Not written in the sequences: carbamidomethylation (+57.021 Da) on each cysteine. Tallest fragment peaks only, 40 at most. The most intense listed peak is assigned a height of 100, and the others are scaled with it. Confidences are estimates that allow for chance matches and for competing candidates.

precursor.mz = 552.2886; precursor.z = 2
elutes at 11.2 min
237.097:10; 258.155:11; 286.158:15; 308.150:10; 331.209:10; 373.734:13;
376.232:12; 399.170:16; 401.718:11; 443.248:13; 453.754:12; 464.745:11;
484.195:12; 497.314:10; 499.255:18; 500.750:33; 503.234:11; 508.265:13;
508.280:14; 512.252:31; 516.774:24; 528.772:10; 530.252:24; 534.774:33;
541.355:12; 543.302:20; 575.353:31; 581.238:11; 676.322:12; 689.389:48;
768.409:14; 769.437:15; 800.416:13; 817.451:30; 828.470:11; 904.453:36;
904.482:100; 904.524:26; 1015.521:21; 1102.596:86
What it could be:
1. AQSQNSLVEK (prob. 90%)
Modified residues: none | Mass error: +0.7 ppm | Bond coverage: 4 of 9 | Observed mass: 1102.563 Da
What each peak is:
237.097:10 [none]; 258.155:11 [none]; 286.158:15 [none]; 308.150:10 [none]; 331.209:10 [none]; 373.734:13 [none];
376.232:12 [none]; 399.170:16 [none]; 401.718:11 [none]; 443.248:13 [none]; 453.754:12 [none]; 464.745:11 [none];
484.195:12 [none]; 497.314:10 [none]; 499.255:18 [none]; 500.750:33 [none]; 503.234:11 [none]; 508.265:13 [y9-NH3²⁺];
508.280:14 [none]; 512.252:31 [none]; 516.774:24 [y9²⁺]; 528.772:10 [none]; 530.252:24 [none]; 534.774:33 [none];
541.355:12 [none]; 543.302:20 [none]; 575.353:31 [none]; 581.238:11 [none]; 676.322:12 [none]; 689.389:48 [y6];
768.409:14 [none]; 769.437:15 [none]; 800.416:13 [y7-NH3]; 817.451:30 [y7]; 828.470:11 [none]; 904.453:36 [none];
904.482:100 [y8]; 904.524:26 [none]; 1015.521:21 [y9-NH3]; 1102.596:86 [none]

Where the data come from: Organism: Arabidopsis thaliana. Conditions of this sample: material: seedlings; time: 10 days; extract: anti-GFP immunoprecipitation. Enzymatic digestion was performed using trypsin. The spectra come from timsTOF Pro, and fragmentation was by CID.